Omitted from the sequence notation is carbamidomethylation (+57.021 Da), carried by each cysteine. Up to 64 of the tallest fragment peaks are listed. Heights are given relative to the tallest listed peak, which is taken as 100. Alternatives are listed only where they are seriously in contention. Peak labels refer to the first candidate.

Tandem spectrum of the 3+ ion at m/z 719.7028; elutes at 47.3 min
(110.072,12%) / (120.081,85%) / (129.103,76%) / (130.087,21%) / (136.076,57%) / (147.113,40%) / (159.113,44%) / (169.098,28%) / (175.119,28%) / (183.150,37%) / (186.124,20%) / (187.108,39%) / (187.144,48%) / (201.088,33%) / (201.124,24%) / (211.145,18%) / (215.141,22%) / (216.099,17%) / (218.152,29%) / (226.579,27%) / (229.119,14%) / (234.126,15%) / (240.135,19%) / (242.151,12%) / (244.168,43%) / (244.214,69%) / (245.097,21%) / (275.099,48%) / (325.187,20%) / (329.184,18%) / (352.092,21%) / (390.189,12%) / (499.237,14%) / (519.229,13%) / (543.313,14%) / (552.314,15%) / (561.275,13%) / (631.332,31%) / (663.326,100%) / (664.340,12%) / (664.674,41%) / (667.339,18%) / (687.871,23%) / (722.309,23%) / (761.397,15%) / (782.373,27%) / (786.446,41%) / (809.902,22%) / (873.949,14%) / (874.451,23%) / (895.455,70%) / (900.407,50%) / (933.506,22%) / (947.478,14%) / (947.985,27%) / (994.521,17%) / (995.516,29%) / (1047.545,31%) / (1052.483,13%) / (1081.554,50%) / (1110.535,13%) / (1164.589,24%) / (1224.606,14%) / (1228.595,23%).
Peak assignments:
147.113: y(1) +K
244.168: y(2) +P
543.313: y(5) +GEL
786.446: y(8) +GSV
933.506: y(9) +F
1047.545: y(10) +N
229.119: b(2) +LD
900.407: b(9)
499.237: b(10)^2+ +P
1110.535: b(11) +I
1224.606: b(12) +N
129.103: y(1)-H2O
130.087: y(1)-NH3
201.124: a(2)
329.184: a(3)
325.187: internal PIN
120.081: immonium F
Proposed peptide: LDQGKGDDAPINFGSVGELPK
How sure: 90%
Calculated monoisotopic mass: 2156.0750 Da; Precursor error: +5.4 ppm; Explained intensity: 29%
Probably mixed in: LPM[Oxidation]SVIDDYTIR (2+), giving y(1) 175.119, b(2) 211.145, y(4) 552.314, y(5) 667.339, y(6) 782.373, y(7) 895.455, y(8) 994.521, y(9) 1081.554, y(10) 1228.595

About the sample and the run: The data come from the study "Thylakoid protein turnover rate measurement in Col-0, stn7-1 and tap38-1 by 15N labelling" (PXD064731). Taxon: Arabidopsis thaliana. Conditions of this sample: strain: Col-0; genotype: wild type; treatment: 15N metabolic labelling. Digest: trypsin. Spectra were recorded on Orbitrap Exploris 240 using HCD fragmentation.